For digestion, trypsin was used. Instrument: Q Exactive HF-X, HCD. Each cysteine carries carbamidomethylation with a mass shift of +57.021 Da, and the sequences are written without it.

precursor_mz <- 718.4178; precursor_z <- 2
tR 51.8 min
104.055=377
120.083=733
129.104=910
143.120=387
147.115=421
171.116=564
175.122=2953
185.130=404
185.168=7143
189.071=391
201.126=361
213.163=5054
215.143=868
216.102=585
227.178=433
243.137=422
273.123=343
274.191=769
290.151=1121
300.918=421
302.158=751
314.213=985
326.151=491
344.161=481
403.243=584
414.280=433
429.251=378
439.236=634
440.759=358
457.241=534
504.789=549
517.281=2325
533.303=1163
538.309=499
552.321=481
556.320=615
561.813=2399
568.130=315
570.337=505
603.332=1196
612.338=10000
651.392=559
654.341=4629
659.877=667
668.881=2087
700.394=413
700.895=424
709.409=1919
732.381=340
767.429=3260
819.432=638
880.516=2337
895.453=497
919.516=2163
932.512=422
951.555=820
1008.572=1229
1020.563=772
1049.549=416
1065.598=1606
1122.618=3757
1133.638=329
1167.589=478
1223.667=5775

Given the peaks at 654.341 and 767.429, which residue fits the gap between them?
The residue matching the gap of 113.088 is leucine or isoleucine (L/I), residue mass 113.084.

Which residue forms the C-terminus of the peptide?
Arginine, R.

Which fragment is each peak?
175.122 -> y(1)+, 185.130 -> internal AL, 185.168 -> a(2)+, 213.163 -> b(2)+, 215.143 -> internal LT, 216.102 -> internal TGG, 227.178 -> internal LL, 273.123 -> y(2)-NH3+, 290.151 -> y(2)+, 314.213 -> b(3)+, 440.759 -> y(7)++, 504.789 -> y(9)++, 517.281 -> y(4)+, 533.303 -> y(10)++, 538.309 -> b(7)-H2O+, 556.320 -> b(7)+, 561.813 -> y(11)++, 603.332 -> y(12)-H2O++, 612.338 -> y(12)++, 651.392 -> b(8)-H2O+, 654.341 -> y(5)+, 659.877 -> y(13)-H2O++, 668.881 -> y(13)++, 709.409 -> prec-H2O++, 767.429 -> y(6)+, 880.516 -> y(7)+, 951.555 -> y(8)+, 1008.572 -> y(9)+, 1065.598 -> y(10)+, 1122.618 -> y(11)+, 1223.667 -> y(12)+

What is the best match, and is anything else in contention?
VLTGGGALLHNIDR
Confidence in the match: confident, 99%